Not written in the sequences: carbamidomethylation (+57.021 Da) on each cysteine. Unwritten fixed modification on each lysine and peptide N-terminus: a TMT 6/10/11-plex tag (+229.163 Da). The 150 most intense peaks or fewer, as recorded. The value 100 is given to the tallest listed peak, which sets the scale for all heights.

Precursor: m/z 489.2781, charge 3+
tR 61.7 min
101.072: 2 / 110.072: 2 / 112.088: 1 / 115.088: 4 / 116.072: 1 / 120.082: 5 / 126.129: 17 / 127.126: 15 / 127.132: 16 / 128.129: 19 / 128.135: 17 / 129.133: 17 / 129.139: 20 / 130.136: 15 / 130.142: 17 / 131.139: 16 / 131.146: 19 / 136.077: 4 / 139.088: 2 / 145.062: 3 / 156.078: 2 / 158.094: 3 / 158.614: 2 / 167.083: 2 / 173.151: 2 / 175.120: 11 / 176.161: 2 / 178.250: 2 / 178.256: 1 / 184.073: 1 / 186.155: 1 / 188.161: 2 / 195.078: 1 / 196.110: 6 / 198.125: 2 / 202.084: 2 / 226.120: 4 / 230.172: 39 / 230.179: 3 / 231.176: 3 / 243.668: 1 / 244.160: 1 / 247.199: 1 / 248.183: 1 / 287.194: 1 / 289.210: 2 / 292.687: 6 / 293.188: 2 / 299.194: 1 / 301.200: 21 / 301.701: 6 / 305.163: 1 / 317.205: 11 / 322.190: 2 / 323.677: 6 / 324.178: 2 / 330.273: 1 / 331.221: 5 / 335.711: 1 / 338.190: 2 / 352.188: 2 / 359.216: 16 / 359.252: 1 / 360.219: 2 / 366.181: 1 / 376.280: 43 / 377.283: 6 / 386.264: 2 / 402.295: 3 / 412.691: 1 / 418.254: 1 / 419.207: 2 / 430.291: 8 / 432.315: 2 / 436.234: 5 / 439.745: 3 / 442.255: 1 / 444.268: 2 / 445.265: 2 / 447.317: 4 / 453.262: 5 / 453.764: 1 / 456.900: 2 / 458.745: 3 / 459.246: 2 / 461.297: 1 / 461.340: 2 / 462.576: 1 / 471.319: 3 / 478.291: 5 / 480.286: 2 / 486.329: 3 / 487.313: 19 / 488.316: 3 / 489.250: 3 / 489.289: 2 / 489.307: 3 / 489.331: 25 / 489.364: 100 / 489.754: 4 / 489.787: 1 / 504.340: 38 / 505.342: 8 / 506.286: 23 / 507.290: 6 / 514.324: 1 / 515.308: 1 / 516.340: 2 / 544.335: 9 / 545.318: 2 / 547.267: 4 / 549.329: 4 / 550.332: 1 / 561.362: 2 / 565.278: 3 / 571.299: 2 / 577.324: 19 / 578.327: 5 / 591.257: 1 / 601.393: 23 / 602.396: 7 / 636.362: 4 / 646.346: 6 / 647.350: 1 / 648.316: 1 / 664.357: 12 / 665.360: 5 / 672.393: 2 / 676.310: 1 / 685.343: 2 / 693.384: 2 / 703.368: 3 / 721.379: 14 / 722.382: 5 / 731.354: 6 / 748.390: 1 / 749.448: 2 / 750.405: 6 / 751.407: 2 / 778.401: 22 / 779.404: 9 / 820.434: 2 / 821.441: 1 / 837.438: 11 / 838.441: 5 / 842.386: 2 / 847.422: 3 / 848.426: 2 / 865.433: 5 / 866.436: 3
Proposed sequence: Q[Deamidated]FASGGSPQK (99%)
Mods: deamidation on Q1; Molecular formula: C59[13C]8H106N14[15N]2O20; Cleavages seen: 9 of 9; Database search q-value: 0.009; Protein: Small ribosomal subunit protein uS12 (rpsL, B8G1W1); Measured neutral mass: 1464.812 Da; Residues whose order the peaks leave open: none
Identified fragments: 101.072: imm(Q); 120.082: imm(F); 126.129: tag reporter; 127.126: tag reporter; 127.132: tag reporter; 128.129: tag reporter; 128.135: tag reporter; 129.133: tag reporter; 129.139: tag reporter; 130.136: tag reporter; 130.142: tag reporter; 131.139: tag reporter; 131.146: tag reporter; 145.062: int(SG); 184.073: int(SGG-H2O); 198.125: int(PQ-CO); 202.084: int(SGG); 226.120: int(PQ); 230.172: cleaved tag; 231.176: cleaved tag isotope; 244.160: y2-NH3++; 292.687: y3-NH3++; 293.188: y3-NH3++ isotope; 301.200: y3++; 301.701: y3++ isotope; 331.221: a1+; 335.711: y4-H2O++; 359.216: b1+; 359.252: y1-NH3+; 360.219: b1+ isotope; 376.280: y1+; 377.283: y1+ isotope; 478.291: a2+; 486.329: y2-H2O+; 487.313: y2-NH3+; 488.316: y2-NH3+ isotope; 504.340: y2+; 505.342: y2+ isotope; 506.286: b2+; 507.290: b2+ isotope; 549.329: a3+; 550.332: a3+ isotope; 577.324: b3+; 578.327: b3+ isotope; 601.393: y3+; 602.396: y3+ isotope; 636.362: a4+; 646.346: b4-H2O+; 647.350: b4-H2O+ isotope; 664.357: b4+; 665.360: b4+ isotope; 693.384: a5+; 703.368: b5-H2O+; 721.379: b5+; 722.382: b5+ isotope; 750.405: a6+; 751.407: a6+ isotope; 778.401: b6+; 779.404: b6+ isotope; 837.438: a7+; 838.441: a7+ isotope; 847.422: b7-H2O+; 848.426: b7-H2O+ isotope; 865.433: b7+; 866.436: b7+ isotope

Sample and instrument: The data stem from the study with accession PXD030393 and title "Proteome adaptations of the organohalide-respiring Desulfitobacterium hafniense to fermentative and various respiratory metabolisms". The sample originates from Desulfitobacterium hafniense DCB-2. Sample details: strain: DCB-2; material: cells; extract: OFF-Gel peptide fraction; fraction: 07. The enzyme used for digestion was trypsin. Recorded with HCD fragmentation (instrument: Orbitrap Fusion Lumos).